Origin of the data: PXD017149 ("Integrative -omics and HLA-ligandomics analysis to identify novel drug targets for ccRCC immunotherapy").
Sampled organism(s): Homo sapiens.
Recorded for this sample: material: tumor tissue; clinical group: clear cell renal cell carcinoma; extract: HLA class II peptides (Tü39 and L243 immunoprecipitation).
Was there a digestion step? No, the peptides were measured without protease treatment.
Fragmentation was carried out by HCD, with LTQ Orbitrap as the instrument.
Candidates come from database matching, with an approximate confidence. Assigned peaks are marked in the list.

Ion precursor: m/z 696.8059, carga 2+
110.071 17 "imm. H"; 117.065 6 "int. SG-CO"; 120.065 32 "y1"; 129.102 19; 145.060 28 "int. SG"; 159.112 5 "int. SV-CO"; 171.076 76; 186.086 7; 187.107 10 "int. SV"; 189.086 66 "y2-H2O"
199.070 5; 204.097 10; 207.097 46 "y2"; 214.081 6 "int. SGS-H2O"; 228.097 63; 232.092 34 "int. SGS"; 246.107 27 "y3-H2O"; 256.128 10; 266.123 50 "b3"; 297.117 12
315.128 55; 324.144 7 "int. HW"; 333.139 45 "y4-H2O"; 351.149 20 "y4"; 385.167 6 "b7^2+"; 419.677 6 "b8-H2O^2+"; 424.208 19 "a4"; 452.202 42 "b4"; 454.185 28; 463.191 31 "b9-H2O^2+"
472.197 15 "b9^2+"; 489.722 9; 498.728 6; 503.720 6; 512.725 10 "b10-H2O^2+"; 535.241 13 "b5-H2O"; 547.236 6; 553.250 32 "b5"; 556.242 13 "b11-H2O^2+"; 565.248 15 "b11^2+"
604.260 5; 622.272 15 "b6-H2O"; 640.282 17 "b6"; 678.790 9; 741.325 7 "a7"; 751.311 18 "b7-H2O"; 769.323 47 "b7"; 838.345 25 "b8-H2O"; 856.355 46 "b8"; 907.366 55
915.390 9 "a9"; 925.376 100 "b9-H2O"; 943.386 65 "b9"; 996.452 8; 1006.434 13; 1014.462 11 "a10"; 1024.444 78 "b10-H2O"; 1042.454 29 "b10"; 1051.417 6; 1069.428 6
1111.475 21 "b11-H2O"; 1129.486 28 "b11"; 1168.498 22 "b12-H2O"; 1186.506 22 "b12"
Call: AGHWTSESSVSGST (confident)
Mods: none
Monoisotopic mass: 1391.5953 Da
Bond coverage: 11 of 13
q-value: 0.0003
Protein match: Fibrinogen alpha chain (FGA, P02671)
Residues: 370-383
Protein's organism: Homo sapiens
Neutral mass: 1391.597 Da
Stretches of unproven order: A1-H3